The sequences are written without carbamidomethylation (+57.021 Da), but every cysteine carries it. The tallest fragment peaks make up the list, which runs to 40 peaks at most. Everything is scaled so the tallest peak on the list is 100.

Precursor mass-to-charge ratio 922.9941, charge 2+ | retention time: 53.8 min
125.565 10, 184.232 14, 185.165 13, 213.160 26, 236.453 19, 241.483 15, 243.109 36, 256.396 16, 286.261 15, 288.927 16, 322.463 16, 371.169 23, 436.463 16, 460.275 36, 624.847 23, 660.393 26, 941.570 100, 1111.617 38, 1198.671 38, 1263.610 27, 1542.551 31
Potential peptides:
- IVNQQSSM(ox)PAITVALEK | 90%
Elemental formula: C79H137N21O27S
Calculated mass: 1843.9713 Da
Mass error: +1.2 ppm
Bond coverage: 4 of 16
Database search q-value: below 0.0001
Taxon: Staphylococcus aureus
Order not fixed by the main ion series: I1-V2, N3-M8, P9-I11, T12-V13, A14-K17
Annotated peaks: 460.275 [y4], 660.393 [y6], 941.570 [y9], 213.160 [b2], 1198.671 [y12-CH4SO], 185.165 [a2], 371.169 [internal NQQ]

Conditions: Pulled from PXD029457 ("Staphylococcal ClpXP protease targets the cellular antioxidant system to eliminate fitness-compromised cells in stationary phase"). The sample was sourced from Staphylococcus aureus. The digest was prepared with trypsin. Data were collected on Orbitrap Fusion Lumos.